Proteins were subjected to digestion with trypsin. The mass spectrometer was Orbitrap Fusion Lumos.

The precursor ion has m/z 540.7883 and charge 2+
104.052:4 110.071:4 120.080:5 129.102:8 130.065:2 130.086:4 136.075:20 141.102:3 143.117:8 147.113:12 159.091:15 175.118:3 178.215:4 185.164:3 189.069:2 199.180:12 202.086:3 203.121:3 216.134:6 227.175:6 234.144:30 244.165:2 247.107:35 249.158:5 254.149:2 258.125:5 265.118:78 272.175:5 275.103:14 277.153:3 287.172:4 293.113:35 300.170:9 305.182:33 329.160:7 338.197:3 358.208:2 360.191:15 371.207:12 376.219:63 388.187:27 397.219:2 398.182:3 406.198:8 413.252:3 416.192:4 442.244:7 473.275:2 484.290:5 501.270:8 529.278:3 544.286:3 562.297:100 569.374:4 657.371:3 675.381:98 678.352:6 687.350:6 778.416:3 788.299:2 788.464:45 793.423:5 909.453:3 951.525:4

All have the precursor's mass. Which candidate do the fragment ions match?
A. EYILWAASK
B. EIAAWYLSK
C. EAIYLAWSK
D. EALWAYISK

EYILWAASK, labeled A. Ion types: b and y; matched: 11 for A, 3 for B, 3 for C and 3 for D.

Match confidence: very strong
Labelled peaks:
* 129.102 = y1-H2O
* 130.086 = y1-NH3
* 136.075 = imm Y
* 147.113 = y1
* 159.091 = imm W
* 199.180 = internal IL-CO
* 216.134 = y2-H2O
* 227.175 = internal IL
* 234.144 = y2
* 249.158 = internal YI-CO
* 258.125 = internal WA
* 265.118 = a2
* 272.175 = internal LW-CO
* 275.103 = b2-H2O
* 277.153 = internal YI
* 287.172 = y3-H2O
* 293.113 = b2
* 300.170 = internal LW
* 305.182 = y3
* 329.160 = internal WAA
* 338.197 = y6 2+
* 358.208 = y4-H2O
* 371.207 = internal LWA
* 376.219 = y4
* 388.187 = b3-H2O
* 406.198 = b3
* 413.252 = internal ILW
* 416.192 = internal WAAS
* 442.244 = internal LWAA
* 484.290 = internal ILWA
* 501.270 = b4-H2O
* 544.286 = y5-H2O
* 562.297 = y5
* 657.371 = y6-H2O
* 675.381 = y6
* 687.350 = b5-H2O
* 788.464 = y7
* 951.525 = y8